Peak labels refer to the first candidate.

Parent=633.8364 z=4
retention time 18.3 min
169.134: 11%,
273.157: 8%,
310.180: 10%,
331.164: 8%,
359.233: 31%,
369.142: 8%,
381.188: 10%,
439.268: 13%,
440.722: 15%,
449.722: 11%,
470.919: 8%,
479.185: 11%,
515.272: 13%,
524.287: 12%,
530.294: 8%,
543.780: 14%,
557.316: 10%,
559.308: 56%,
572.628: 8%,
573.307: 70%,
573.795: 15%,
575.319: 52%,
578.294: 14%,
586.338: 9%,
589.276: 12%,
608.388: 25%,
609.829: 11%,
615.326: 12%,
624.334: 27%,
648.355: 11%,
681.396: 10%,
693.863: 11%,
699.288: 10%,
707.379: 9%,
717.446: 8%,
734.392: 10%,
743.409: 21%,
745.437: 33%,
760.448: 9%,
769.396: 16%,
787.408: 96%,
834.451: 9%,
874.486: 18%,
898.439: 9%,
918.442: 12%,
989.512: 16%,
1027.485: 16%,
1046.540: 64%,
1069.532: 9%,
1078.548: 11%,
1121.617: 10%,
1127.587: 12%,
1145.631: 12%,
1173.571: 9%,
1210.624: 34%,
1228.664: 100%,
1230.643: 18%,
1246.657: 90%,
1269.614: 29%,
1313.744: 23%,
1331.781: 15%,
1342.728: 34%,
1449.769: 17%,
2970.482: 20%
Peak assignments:
y2 310.180
y4 575.319
y6 787.408
y8²⁺ 515.272
y9²⁺ 543.780
y10 1173.571
b6 608.388
b7 745.437
b8 874.486
b9 989.512
b10 1046.540
b11²⁺ 573.307
b12 1246.657
y4-H2O 557.316
y6-H2O 769.396
y7-H2O 898.439
y7-H2O²⁺ 449.722
y9-NH3 1069.532
y10-H2O²⁺ 578.294
b11-H2O 1127.587
b12-NH3²⁺ 615.326
b13-NH3 1342.728
a7 717.446
internal-DHK 381.188
internal-EPDH 479.185
Rank 1: VVRVPGHEDGVTISGLEPDHKYK
Estimated probability: 0.99
Formula: C112H178N32O35
Explained intensity: 49%
Backbone bonds with an ion: 13 of 22
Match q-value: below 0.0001
Protein match: Tenascin-X (TNXB, P22105)
Protein's organism: Homo sapiens
Order not fixed by the main ion series: V1-G6, L16-E17, P18-D19, H20-K21, Y22-K23

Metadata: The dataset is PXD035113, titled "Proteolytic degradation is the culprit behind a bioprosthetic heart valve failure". The sample under study is from Homo sapiens. The proteins underwent trypsin digestion. Instrument used: maXis.